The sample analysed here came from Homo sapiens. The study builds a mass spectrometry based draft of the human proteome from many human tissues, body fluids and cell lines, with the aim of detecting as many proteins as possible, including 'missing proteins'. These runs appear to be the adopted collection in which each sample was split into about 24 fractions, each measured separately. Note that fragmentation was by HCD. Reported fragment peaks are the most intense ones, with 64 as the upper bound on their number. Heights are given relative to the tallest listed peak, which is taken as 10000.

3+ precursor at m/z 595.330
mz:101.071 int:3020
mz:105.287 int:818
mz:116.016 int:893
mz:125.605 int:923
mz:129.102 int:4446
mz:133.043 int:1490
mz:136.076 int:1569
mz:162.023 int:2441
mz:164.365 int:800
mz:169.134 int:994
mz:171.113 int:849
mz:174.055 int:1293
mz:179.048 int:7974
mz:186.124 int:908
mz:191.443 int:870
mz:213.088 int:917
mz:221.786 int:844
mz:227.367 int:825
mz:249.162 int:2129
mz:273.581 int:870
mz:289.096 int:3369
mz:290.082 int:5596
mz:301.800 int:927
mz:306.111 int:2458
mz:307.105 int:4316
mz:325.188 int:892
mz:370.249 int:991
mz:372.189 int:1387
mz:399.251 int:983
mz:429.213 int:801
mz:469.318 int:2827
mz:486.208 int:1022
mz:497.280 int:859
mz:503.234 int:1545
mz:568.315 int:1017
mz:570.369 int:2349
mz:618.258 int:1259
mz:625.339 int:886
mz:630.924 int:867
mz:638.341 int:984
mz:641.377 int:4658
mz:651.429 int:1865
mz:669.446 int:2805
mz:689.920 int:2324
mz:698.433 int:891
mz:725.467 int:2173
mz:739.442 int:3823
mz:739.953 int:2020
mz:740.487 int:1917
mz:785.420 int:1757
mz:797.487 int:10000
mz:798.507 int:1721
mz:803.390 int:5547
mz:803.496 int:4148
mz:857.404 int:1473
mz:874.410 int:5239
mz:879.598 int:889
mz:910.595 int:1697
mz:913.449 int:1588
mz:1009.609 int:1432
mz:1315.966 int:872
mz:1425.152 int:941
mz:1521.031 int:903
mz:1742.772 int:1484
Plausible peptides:
  AGIKVTVAGLAGKDPVQC[+57.0215], probability 99%
Mods: carbamidomethylation on C18
Protein: Parkinson disease protein 7 (PARK7, Q99497)
Residues: 29-46
Species: Homo sapiens
Order taken from the database: A1-K4, V7-G9, A11-K13, P15-V16
What each peak is: a2 at 101.071 | imm(C(cam)) at 133.043 | int. GI at 171.113 | y1 at 179.048 | int. GK at 186.124 | int. DP at 213.088 | y2-18 at 289.096 | y2-17 at 290.082 | y2 at 307.105 | int. PVQ at 325.188 | b4 at 370.249 | int. AGKD at 372.189 | b9^2 at 399.251 | b5 at 469.318 | y4-17 at 486.208 | y4 at 503.234 | b6 at 570.369 | y5 at 618.258 | b14^2 at 641.377 | b7-18 at 651.429 | b16^2 at 739.442 | b9 at 797.487 | y8 at 874.410